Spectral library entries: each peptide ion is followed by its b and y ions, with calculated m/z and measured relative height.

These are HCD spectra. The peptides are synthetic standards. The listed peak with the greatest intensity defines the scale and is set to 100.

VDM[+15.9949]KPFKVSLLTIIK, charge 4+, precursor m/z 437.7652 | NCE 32
474.329 | 100.00% y4+
260.197 | 77.00% y2+
147.113 | 54.98% y1+
187.144 | 34.01% y3++
373.281 | 30.00% y3+
587.413 | 26.00% y5+
787.529 | 23.00% y7+
215.103 | 17.00% b2+
550.328 | 15.00% y14+++
581.320 | 14.00% b10++
629.910 | 13.00% y11++
693.958 | 9.00% y12++
362.138 | 8.00% b3+
886.597 | 8.00% y8+
237.668 | 7.00% y4++
431.728 | 7.00% b7++
700.497 | 7.00% y6+
511.986 | 6.00% y13+++
524.778 | 6.00% b9++
862.449 | 5.00% b7+
350.188 | 4.00% b9+++
481.262 | 4.00% b8++
490.233 | 3.00% b4+
507.850 | 3.00% y9++
637.862 | 3.00% b11++
734.354 | 3.00% b6+
294.210 | 2.00% y5++
961.518 | 2.00% b8+
443.802 | 1.00% y8++
1048.550 | 1.00% b9+

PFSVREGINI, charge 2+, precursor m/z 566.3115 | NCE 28
887.495 | 100.00% y8+
1034.563 | 39.99% y9+
500.764 | 31.01% b9++
886.478 | 27.00% b8+
245.128 | 26.00% b2+
545.293 | 18.01% y5+
246.145 | 15.00% y2+
1000.521 | 15.00% b9+
132.102 | 11.00% y1+
701.394 | 11.00% y6+
773.394 | 10.00% b7+
332.160 | 9.00% b3+
517.785 | 9.00% y9++
800.462 | 8.00% y7+
443.743 | 6.00% b8++
431.229 | 5.00% b4+
587.330 | 5.00% b5+
387.201 | 4.00% b7++
444.251 | 4.00% y8++
359.229 | 3.00% y3+
416.250 | 2.00% y4+
716.373 | 2.00% b6+
400.735 | 1.00% y7++

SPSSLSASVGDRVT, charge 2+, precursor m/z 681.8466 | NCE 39
891.453 | 100.00% y9+
185.092 | 68.02% b2+
272.124 | 43.99% b3+
804.421 | 38.99% y8+
375.235 | 37.99% y3+
1004.537 | 36.01% y10+
733.384 | 35.01% y7+
1178.601 | 35.01% y12+
1091.569 | 27.00% y11+
547.283 | 22.00% y5+
359.156 | 14.00% b4+
646.352 | 12.00% y6+
873.431 | 11.00% b10+
472.240 | 6.00% b5+
120.066 | 5.00% y1+
367.196 | 4.00% y7++
638.331 | 3.00% y13++
219.134 | 2.00% y2+
446.230 | 2.00% y9++
490.262 | 2.00% y4+

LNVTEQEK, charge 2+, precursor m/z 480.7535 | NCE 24
733.373 | 100.00% y6+
847.416 | 100.00% y7+
634.304 | 85.99% y5+
228.134 | 83.98% b2+
327.203 | 40.99% b3+
533.257 | 37.99% y4+
428.250 | 11.00% b4+
147.113 | 6.00% y1+
404.214 | 6.00% y3+
276.155 | 4.00% y2+
367.190 | 4.00% y6++
424.211 | 1.00% y7++

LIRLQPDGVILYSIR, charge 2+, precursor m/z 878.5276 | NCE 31
836.499 | 100.00% b7+
920.556 | 100.00% y8+
1132.636 | 60.01% y10+
175.119 | 39.99% y1+